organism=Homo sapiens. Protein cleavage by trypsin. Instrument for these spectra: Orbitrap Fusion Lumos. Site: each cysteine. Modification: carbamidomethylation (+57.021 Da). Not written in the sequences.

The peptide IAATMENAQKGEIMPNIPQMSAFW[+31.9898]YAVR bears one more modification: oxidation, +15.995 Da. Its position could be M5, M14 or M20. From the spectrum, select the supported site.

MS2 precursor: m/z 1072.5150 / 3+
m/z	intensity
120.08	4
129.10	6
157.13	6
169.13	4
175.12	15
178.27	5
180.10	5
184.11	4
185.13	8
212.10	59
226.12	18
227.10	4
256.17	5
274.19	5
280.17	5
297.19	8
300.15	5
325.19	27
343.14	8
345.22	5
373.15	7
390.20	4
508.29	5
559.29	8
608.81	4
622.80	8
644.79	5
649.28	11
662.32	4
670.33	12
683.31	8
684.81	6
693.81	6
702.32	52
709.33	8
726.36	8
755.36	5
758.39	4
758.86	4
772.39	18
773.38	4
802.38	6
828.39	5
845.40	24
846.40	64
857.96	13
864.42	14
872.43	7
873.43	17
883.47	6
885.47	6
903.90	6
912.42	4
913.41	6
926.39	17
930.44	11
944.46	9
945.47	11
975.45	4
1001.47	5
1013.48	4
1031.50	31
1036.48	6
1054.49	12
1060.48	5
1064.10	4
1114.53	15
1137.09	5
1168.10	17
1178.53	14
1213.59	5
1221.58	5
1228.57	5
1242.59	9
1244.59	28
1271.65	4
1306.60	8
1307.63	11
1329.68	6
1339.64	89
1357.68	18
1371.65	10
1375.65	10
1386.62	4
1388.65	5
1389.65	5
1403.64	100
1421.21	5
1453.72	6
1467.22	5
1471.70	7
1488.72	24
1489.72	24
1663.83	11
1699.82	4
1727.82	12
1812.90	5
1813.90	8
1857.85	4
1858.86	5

The modification is placed on M20, which gives IAATMENAQKGEIMPNIPQM[+15.9949]SAFW[+31.9898]YAVR. ion(s): y11(2+) at 702.32, y11 at 1403.64 and b14 at 1488.72 | fits: M20 | does not fit: M14. Localization to M20 is in line with y11(2+) at 702.32, b12 at 1244.59 and y11 at 1403.64; localization to M5 is not.

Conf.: fairly confident
Annotated peaks: 175.12 = y1 +R | 274.19 = y2 +V | 345.22 = y3 +A | 508.29 = y4 +Y | 726.36 = y5 +W[+31.9898] | 873.43 = y6 +F | 944.46 = y7 +A | 1031.50 = y8 +S | 1178.53 = y9 +M[+15.9949] | 1306.60 = y10 +Q | 1403.64 = y11 +P | 702.32 = y11(2+) | 758.86 = y12(2+) +I | 1727.82 = y14 +PN | 864.42 = y14(2+) | 1858.86 = y15 +M | 185.13 = b2 +IA | 256.17 = b3 +A | 802.38 = b8 | 930.44 = b9 +Q | 1244.59 = b12 +KGE | 622.80 = b12(2+) | 1357.68 = b13 +I | 1488.72 = b14 +M | 1699.82 = b16 +PN | 1812.90 = b17 +I | 709.33 = y5-17 | 1013.48 = y8-18 | 1114.53 = y9-64 | 1242.59 = y10-64 | 644.79 = y10-18(2+) | 1339.64 = y11-64 | 1386.62 = y11-17 | 670.33 = y11-64(2+) | 693.81 = y11-17(2+) | 1663.83 = y14-64 | 912.42 = b9-18 | 913.41 = b9-17 | 157.13 = a2 | 1329.68 = a13 | 184.11 = int. PN-28 | 212.10 = int. PN | 226.12 = int. PQ | 300.15 = int. GEI | 325.19 = int. PNI | 343.14 = int. MPN | 373.15 = int. PQM[+15.9949] | 120.08 = F immonium | 945.47 = y7+i | 1489.72 = b14+i | 1813.90 = b17+i